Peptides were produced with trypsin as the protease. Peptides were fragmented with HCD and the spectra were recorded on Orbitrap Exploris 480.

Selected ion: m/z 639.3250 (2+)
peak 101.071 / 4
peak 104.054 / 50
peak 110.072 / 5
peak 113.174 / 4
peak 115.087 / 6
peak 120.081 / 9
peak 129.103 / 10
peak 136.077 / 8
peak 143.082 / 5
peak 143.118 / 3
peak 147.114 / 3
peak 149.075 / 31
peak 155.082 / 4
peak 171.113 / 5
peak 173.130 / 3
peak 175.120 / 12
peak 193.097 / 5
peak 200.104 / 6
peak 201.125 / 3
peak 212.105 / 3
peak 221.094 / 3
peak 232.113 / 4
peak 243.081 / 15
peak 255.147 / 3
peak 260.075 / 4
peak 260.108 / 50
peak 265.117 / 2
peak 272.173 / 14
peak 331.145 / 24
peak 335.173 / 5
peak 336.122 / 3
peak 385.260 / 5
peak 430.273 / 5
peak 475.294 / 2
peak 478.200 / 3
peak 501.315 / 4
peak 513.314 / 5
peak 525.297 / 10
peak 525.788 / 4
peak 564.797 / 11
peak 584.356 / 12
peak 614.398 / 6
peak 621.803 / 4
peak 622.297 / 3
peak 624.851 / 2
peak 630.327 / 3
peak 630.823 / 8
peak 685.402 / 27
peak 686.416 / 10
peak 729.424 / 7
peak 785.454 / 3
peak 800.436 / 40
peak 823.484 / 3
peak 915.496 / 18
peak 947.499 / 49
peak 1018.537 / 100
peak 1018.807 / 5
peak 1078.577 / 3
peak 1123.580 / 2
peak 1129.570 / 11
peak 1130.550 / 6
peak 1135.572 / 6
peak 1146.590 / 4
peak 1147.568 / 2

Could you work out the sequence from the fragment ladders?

The precursor appears at m/z 639.3250 with charge 2+; its neutral mass is 1276.635 Da.

y series, C-terminal residue first, counted from water plus a proton (19.018):
y1 175.120: +156.102 = R
y2 272.173: +97.053 = P
y3 385.260: +113.087 = L/I
y4 513.314: +128.054 = Q
y5 584.356: +71.042 = A
y6 685.402: +101.046 = T
y7 800.436: +115.034 = D
y8 947.499: +147.063 = F
y9 1018.537: +71.038 = A
y10 1146.590: +128.053 = Q
Difference between MH+ and the last y ion: 131.05 = M

b series, read from the N-terminus, beginning at a proton (1.007):
b2 260.108: +259.101 = tentatively C + R, or M + Q, order unknown
b3 331.145: +71.037 = A

So the match is MQAFDTAQLPR, and its mass works out to 1276.623 Da. The ladders do not distinguish L from I.

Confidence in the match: 0.99
Labelled peaks: y1 = 175.120, y2 = 272.173, y3 = 385.260, y4 = 513.314, y5 = 584.356, y6 = 685.402, y7 = 800.436, y8 = 947.499, y9 = 1018.537, y10 = 1146.590, b2 = 260.108, b3 = 331.145, y2-NH3 = 255.147, y10-NH3 = 1129.570, y10-H2O++ = 564.797, b2-NH3 = 243.081, a2 = 232.113, prec-H2O++ = 630.327, int QA = 200.104, immonium Q = 101.071, immonium M = 104.054, immonium F = 120.081